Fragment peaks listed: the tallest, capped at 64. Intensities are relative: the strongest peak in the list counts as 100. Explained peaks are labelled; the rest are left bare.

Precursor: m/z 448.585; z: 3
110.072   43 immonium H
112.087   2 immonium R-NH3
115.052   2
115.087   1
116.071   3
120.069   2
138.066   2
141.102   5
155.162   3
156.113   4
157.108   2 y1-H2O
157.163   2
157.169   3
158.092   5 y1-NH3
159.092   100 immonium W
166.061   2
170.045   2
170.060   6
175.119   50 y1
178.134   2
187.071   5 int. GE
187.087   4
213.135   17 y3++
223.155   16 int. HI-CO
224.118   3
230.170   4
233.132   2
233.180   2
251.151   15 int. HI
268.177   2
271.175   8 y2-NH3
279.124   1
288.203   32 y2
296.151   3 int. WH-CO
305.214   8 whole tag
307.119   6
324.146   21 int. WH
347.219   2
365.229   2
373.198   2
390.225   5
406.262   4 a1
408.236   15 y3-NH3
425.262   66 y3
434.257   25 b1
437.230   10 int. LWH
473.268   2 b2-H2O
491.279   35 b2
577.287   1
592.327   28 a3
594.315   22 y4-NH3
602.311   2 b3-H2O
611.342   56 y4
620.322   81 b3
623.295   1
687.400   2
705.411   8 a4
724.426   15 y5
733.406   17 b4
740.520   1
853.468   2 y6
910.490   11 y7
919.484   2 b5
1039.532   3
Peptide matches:
  [TMTpro]-EGELWHIR 99%
PTMs: a TMTpro tag on the N-terminus
Elemental formula: C55[13C]7H95N15[15N]2O16
Calculated mass: 1342.7318 Da
Bonds covered: 7 of 7
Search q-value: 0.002
Source protein: Protein-cysteine N-palmitoyltransferase HHAT-like protein (HHATL, Q9HCP6)
Organism: Homo sapiens

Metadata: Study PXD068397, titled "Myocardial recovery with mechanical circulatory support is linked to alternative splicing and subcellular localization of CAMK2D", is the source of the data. Origin (species): Homo sapiens. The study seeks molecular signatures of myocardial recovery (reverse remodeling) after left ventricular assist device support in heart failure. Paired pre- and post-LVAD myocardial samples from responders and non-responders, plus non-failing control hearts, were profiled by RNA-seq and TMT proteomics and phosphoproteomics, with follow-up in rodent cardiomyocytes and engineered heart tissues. Proteins were subjected to digestion with trypsin. The spectra were recorded on Q Exactive HF-X. These are deconvoluted peaks, so an ion of higher charge, the precursor included, can appear at its 1+ m/z.